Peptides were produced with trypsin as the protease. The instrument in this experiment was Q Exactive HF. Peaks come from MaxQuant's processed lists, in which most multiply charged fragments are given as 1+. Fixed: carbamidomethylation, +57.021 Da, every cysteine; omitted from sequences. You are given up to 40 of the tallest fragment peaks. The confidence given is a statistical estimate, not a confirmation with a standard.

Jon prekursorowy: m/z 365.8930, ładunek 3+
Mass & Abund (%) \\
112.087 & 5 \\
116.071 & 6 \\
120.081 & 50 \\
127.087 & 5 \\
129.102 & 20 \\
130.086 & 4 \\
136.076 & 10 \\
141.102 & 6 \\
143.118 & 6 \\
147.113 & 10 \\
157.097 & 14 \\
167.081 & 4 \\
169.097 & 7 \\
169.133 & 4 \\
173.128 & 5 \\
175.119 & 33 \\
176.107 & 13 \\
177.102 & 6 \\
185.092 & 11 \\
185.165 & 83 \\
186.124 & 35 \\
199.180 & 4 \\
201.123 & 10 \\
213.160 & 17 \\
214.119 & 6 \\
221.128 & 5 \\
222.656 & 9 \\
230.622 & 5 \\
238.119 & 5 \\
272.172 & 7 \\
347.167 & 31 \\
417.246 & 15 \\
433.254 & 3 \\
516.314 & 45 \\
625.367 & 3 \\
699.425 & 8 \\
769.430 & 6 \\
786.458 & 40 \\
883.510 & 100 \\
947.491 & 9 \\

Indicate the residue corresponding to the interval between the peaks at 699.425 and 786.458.
The difference is 87.033, which corresponds to serine (S), residue mass 87.032.

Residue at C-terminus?
It is arginine (R).

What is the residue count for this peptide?
Residue count: 10.

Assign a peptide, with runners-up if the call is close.
LVPSATVRPR (confidence 99%)

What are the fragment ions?
883.510 y8, 185.165 a2, 786.458 y7, 175.119 y1, 213.160 b2, 157.097 PS-CO internal, 185.092 PS internal, 201.123 TV internal, 699.425 y6, 272.172 y2, 769.430 y7-NH3, 173.128 TV-CO internal, 112.087 imm. R-NH3, 167.081 PS-H2O internal, 433.254 y8-H2O++

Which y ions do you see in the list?
y1, y2, y6, y7 and y8.